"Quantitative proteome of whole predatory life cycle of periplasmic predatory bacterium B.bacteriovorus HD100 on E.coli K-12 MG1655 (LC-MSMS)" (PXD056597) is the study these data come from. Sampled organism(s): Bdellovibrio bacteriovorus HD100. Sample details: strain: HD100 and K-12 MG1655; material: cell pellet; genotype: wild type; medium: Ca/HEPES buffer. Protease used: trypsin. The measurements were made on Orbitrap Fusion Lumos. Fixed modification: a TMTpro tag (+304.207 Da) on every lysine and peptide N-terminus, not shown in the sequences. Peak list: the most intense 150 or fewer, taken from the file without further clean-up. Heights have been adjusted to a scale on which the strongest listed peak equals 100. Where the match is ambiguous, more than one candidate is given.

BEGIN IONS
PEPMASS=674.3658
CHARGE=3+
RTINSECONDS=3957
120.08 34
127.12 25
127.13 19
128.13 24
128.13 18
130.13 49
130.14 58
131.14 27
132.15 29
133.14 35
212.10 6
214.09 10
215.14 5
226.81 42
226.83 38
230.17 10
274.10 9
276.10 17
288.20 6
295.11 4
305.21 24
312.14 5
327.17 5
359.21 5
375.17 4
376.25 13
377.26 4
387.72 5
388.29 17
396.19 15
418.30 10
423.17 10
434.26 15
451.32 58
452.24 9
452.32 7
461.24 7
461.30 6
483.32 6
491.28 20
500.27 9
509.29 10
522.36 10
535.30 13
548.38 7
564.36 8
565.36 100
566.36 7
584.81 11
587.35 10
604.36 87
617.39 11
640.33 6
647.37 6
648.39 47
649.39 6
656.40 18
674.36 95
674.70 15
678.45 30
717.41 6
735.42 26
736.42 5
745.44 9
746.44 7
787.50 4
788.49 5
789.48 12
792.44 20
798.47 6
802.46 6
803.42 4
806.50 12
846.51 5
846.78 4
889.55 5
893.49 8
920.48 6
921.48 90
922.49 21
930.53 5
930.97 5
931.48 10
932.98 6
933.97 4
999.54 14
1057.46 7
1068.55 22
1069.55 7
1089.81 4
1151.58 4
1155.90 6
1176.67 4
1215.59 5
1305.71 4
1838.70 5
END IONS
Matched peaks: y1 +K = 451.32; y2 +N = 565.36; y3 +I = 678.45; y4 +Q = 806.50; b1 +E = 434.26; b2 +T = 535.30; b3 +L = 648.39; b4 +S = 735.42; b5 +G = 792.44; b6 +E = 921.48; b7 +F = 1068.55; b8 +M(+15.99) = 1215.59; y4-H2O = 788.49; y4-NH3 = 789.48; b4-H2O = 717.41; b8-CH4SO = 1151.58; a6 = 893.49; precursor+++ = 674.36; internal TL = 215.14; internal SGE = 274.10; internal M(+15.99)Q = 276.10; internal FM(+15.99) = 295.11; internal FM(+15.99)Q = 423.17; imm F = 120.08; cleaved tag = 305.21; reporter ion = 127.12; reporter ion = 127.13; reporter ion = 128.13; reporter ion = 128.13; reporter ion = 130.13; reporter ion = 130.14; reporter ion = 131.14; reporter ion = 132.15; reporter ion = 133.14; y1 13C = 452.32; y2 13C = 566.36; b3 13C = 649.39; precursor+++ 13C = 674.70; b4 13C = 736.42; b6 13C = 922.49; b7 13C = 1069.55
Hits:
1. ETLSGEFM(+15.99)QINK, firm
PTMs: oxidation on M8; Formula: C76[13C]14H147N17[15N]4O28S; Bond coverage: 11 of 11; From protein: Ribonucleoside-diphosphate reductase (nrdA, Q6MLM3); Residues: 630-641; Taxon: Bdellovibrio bacteriovorus; Neutral mass: 2020.076 Da; Order taken from the database: none